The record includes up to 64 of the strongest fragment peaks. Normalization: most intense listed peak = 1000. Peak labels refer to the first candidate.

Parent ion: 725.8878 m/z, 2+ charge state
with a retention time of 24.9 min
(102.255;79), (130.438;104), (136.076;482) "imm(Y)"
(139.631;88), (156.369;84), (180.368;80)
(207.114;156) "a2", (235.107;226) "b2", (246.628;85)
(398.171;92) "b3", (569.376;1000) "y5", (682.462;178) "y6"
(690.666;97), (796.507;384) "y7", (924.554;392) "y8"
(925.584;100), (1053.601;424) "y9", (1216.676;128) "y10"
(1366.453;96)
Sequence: YAYEQNIPVVVR (confidence 0.99)
Modifications: none | Calculated monoisotopic mass: 1449.7616 Da | Explained intensity: 81% | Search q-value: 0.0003 | Species: Eubacterium maltosivorans

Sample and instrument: The sample originates from Eubacterium maltosivorans. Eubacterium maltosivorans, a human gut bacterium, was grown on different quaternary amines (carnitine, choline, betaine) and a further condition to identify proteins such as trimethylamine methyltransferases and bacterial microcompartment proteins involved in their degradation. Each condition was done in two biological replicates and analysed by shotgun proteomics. Sample details: material: cells; medium: basal medium with 2.5 g/L peptone and 2.5 g/L yeast extract; treatment: carnitine; dose: 20 mM; time: late exponential phase. The digesting enzyme was trypsin. Fragmentation: HCD; instrument: Orbitrap Exploris 480.